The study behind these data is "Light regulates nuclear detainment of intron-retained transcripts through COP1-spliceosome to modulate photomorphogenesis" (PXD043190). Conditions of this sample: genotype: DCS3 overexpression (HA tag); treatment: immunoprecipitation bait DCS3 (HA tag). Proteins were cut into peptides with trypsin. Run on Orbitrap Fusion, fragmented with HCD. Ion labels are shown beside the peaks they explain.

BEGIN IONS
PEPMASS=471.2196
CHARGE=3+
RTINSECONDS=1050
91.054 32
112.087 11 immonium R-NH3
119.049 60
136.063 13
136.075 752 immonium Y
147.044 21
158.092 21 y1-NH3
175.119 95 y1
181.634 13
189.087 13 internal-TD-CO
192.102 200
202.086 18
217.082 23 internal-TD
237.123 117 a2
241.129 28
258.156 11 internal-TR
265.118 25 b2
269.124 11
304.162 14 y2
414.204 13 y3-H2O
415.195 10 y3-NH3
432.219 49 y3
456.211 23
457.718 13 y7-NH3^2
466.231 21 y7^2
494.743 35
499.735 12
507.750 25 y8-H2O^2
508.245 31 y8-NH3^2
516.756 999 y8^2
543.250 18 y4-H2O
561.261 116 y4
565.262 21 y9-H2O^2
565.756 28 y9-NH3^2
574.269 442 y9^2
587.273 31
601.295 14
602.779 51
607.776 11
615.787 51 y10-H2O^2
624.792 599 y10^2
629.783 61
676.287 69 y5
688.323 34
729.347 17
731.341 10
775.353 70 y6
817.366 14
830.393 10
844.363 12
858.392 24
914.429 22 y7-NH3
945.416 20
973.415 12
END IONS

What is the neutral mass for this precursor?
Using (m/z − 1.00728) × 3, the mass is 1410.637 Da.

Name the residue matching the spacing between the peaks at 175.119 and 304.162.
For a gap of 129.043, the match is glutamate (E), with residue mass 129.043.

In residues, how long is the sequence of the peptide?
11 amino acid residues.

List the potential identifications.
YTDTRVDEQER
Estimated probability: 99%
Other possibilities: -

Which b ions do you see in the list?
b2.

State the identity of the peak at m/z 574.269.
The ion observed at m/z 574.269 is y9^2. It represents the last 9 residues (DTRVDEQER), charge 2+.